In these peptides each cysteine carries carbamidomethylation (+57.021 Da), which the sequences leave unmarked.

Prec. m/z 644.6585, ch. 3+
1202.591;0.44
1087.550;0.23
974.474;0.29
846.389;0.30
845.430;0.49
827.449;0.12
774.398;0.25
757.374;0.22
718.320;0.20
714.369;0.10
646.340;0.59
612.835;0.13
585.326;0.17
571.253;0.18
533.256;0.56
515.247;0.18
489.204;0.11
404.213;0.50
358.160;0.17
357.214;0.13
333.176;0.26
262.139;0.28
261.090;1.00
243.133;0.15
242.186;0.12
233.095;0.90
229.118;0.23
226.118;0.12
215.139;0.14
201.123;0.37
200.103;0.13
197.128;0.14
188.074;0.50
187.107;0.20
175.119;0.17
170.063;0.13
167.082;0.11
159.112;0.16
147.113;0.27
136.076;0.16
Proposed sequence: MEIDLKDLEAQIEAAN[Deamidated]K
Estimated probability: 0.99
Alternatives: none in contention
Calculated mass: 1930.9558 Da
Mass error: -1.1 ppm
Intensity explained: 71%
Cleavages seen: 12 of 16
Organism: Mus musculus
Fragment matches: 147.113 -> y(1), 200.103 -> int. AQ, 201.123 -> int. ID-CO, 215.139 -> int. EI-CO, 229.118 -> int. ID, 233.095 -> a(2), 242.186 -> int. LK, 243.133 -> int. EI, 261.090 -> b(2), 262.139 -> y(2), 333.176 -> y(3), 357.214 -> int. DLK, 358.160 -> int. EID, 404.213 -> y(4), 489.204 -> b(4), 515.247 -> y(5)-H2O, 533.256 -> y(5), 646.340 -> y(6), 757.374 -> y(7)-NH3, 774.398 -> y(7), 845.430 -> y(8), 974.474 -> y(9), 1202.591 -> y(11)

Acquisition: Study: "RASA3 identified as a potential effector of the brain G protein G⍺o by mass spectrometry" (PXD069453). Source organism: Mus musculus. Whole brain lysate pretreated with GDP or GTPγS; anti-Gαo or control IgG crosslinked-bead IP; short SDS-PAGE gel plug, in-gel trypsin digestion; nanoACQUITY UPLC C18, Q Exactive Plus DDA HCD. Sample details: material: whole brain lysate immunoprecipitate; treatment: anti-Gαo IP, GDP; dose: 100 µM nucleotide; extract: gel plug in-gel tryptic digest. The digestion used trypsin. The data come from Q Exactive Plus.